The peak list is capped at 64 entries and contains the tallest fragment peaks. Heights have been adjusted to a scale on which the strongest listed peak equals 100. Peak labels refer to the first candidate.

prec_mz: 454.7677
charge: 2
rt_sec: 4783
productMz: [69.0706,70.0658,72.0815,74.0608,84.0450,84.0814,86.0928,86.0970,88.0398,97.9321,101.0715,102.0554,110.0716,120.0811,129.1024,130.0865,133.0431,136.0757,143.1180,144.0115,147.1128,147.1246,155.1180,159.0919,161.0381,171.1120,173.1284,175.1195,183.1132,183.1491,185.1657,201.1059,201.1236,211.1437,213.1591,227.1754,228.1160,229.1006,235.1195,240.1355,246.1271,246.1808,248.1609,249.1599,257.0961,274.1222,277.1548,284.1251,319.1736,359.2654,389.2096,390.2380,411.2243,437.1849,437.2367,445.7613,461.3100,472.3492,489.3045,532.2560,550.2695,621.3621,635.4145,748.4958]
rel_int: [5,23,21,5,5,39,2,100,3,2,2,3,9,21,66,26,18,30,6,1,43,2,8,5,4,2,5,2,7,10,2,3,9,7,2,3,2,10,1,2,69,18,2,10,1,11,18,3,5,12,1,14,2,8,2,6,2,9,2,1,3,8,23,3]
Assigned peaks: y1 +K 147.1128 | y2 +V 246.1808 | y3 +L 359.2654 | y4 +I 472.3492 | y5 +Y 635.4145 | y6 +L 748.4958 | b2 +C[Carbamidomethyl]L 274.1222 | b3 +Y 437.1849 | b4 +I 550.2695 | y1-H2O 129.1024 | y1-NH3 130.0865 | b4-H2O 532.2560 | a1 133.0431 | a2 246.1271 | prec-H2O++ 445.7613 | internal LV-CO 185.1657 | internal LV 213.1591 | internal IL 227.1754 | internal LY-CO 249.1599 | internal LY 277.1548 | internal LYI 390.2380 | internal YILV 489.3045 | Imm-V 72.0815 | Imm-K-NH3 84.0814 | Imm-L/I 86.0970 | Imm-Y 136.0757
Candidates: {"C[Carbamidomethyl]LYILVK": 0.99}
Modified residues: carbamidomethylation on C1 | Chemical formula: C43H73N9O10S | Mass error: +0.8 ppm | Explained intensity: 74% | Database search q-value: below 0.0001 | Protein: Uncharacterized protein (NEMVEDRAFT_v1g238047, A7RG96) | Position in protein: 131-137 | Stretches of unproven order: none

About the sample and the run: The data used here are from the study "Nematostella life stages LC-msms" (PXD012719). Source organism: Nematostella vectensis. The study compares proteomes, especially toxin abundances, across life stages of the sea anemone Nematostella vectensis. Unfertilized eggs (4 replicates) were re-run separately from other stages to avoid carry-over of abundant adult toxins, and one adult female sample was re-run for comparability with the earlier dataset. Protein cleavage by trypsin. Tandem mass spectra were obtained on Q Exactive by means of HCD fragmentation.